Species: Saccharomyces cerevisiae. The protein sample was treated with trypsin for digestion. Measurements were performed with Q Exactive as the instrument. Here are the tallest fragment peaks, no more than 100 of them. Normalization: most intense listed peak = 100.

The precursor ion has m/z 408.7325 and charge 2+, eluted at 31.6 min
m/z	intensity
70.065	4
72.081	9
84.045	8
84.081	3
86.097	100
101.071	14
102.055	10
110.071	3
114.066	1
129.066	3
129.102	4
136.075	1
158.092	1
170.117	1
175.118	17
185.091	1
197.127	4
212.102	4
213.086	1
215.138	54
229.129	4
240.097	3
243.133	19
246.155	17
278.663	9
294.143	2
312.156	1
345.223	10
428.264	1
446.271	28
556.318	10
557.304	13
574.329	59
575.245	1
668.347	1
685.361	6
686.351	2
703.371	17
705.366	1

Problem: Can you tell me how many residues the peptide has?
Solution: 7 residues in total.

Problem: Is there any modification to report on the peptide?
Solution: The answer is no.

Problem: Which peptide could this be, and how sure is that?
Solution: LEQTVAR, probability 0.99

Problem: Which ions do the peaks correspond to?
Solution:
72.081: Imm-V
84.045: Imm-E-H2O
86.097: Imm-L/I
101.071: Imm-Q
102.055: Imm-E
158.092: y1-NH3+
175.118: y1+
215.138: a2+
229.129: y2-NH3+
243.133: b2+
246.155: y2+
278.663: y5-H2O++
345.223: y3+
428.264: y4-H2O+
446.271: y4+
556.318: y5-H2O+
557.304: y5-NH3+
574.329: y5+
685.361: y6-H2O+
686.351: y6-NH3+
703.371: y6+

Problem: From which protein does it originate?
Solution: Low specificity L-threonine aldolase (GLY1, P37303), residues 52 to 58.

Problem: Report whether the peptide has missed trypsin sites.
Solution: No.

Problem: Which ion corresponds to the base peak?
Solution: The signal at m/z 86.097 corresponds to Imm-L/I, namely the immonium ion of leucine or isoleucine.